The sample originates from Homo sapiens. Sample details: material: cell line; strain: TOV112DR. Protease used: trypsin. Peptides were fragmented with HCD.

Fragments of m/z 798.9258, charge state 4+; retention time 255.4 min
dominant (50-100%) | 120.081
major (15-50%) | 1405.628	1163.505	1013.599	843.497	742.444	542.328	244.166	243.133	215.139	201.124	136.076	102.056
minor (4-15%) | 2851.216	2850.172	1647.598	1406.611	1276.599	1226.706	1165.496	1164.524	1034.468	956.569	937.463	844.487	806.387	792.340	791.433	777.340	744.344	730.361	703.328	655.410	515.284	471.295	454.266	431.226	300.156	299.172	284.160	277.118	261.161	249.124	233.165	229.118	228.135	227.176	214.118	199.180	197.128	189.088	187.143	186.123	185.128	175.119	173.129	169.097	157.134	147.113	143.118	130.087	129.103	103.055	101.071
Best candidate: LEGLTDEFEELEFLSTINVGLTSIANLPK - 0.99
Chemical formula: C144H230N32O49; Precursor mass error: +7.9 ppm; Intensity explained: 72%; Bonds covered: 16 of 28; From protein: Acidic leucine-rich nuclear phosphoprotein 32 family member A (ANP32A, P39687); Residues: 34-62; Protein's organism: Homo sapiens; Residues the ladder does not order: L1-E2, L4-E9, F13-I17, N18-V19, N26-L27
Peak labels: 120.08 F immonium, 1013.60 y10, 244.17 y2, 102.06 E immonium, 742.44 y7, 843.50 y8, 243.13 b2, 1163.51 b10, 542.33 y5, 201.12 internal LS, 215.14 a2, 1405.63 b12, 147.11 y1, 655.41 y6, 1034.47 b9, 129.10 y1-H2O, 471.30 y4, 300.16 b3, 228.14 internal IN, 173.13 internal LS-CO, 186.12 internal NV-CO, 185.13 internal IA, 233.17 internal FL-CO, 1276.60 b11, 214.12 internal NV, 1226.71 y12, 157.13 internal IA-CO, 956.57 y9, 249.12 internal EF-CO, 261.16 internal FL, 454.27 y4-NH3, 189.09 internal ST, 130.09 y1-NH3, 277.12 internal EF, 299.17 internal IAN